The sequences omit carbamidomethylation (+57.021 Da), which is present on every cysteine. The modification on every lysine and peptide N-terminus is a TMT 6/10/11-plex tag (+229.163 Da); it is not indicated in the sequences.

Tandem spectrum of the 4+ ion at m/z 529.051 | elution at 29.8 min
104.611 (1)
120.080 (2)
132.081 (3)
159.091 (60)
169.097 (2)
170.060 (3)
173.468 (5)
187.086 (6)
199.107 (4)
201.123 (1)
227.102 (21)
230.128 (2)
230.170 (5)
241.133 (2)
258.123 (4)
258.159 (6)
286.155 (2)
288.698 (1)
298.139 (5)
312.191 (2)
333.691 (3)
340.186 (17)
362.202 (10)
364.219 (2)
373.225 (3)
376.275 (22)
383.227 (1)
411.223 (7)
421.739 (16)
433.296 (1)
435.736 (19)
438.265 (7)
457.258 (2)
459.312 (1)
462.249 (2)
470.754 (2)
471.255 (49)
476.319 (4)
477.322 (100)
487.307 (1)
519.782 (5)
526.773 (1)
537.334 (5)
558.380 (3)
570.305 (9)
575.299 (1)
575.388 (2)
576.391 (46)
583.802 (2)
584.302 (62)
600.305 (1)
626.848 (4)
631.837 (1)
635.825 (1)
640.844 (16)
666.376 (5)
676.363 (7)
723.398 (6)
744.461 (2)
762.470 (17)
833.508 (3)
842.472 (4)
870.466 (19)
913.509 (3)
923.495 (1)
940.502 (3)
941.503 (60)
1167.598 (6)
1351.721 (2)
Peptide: AHVEGFAPELAWVTK
Probability: 0.99
Monoisotopic mass: 2112.1774 Da
Matched intensity: 89%
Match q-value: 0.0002
Precursor neutral mass: 2112.175 Da
Residues whose order the peaks leave open: A1-H2
What each peak is: 120.08 (Imm-F), 159.09 (Imm-W), 169.10 (internal AP), 199.11 (internal PE-CO), 201.12 (internal VT), 227.10 (internal PE), 230.13 (internal AW-CO), 230.17 (cleaved tag), 258.12 (internal AW), 258.16 (internal WV-CO), 286.16 (internal WV), 288.70 (y(3)(2+)), 298.14 (internal APE), 333.69 (b(4)(2+)), 340.19 (internal PEL), 362.20 (b(5)(2+)), 373.23 (y(4)-NH3(2+)), 376.28 (y(1)), 411.22 (internal APEL), 435.74 (b(6)(2+)), 438.27 (b(2)), 459.31 (y(2)-H2O), 462.25 (b(7)-H2O(2+)), 471.26 (b(7)(2+)), 477.32 (y(2)), 519.78 (b(8)(2+)), 537.33 (b(3)), 558.38 (y(3)-H2O), 575.30 (b(9)-H2O(2+)), 576.39 (y(3)), 584.30 (b(9)(2+)), 631.84 (b(10)-H2O(2+)), 640.84 (b(10)(2+)), 666.38 (b(4)), 676.36 (b(11)(2+)), 723.40 (b(5)), 744.46 (y(4)-H2O), 762.47 (y(4)), 833.51 (y(5)), 842.47 (a(6)), 870.47 (b(6)), 913.51 (a(7)), 923.50 (b(7)-H2O), 941.50 (b(7)), 1167.60 (b(9)), 1351.72 (b(11))

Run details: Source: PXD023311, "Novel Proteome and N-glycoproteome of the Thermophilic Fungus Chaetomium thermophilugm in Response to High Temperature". The sample derives from Thermochaetoides thermophila. Sample details: strain: CGMCC 3.17990; material: mycelium; medium: CCM medium; time: 3 days growth; temperature: 30, 50 and 55 °C mixed in one TMT set; fraction: 9. Proteins were cut into peptides with trypsin. Instrument = Q Exactive Plus; fragmentation = HCD.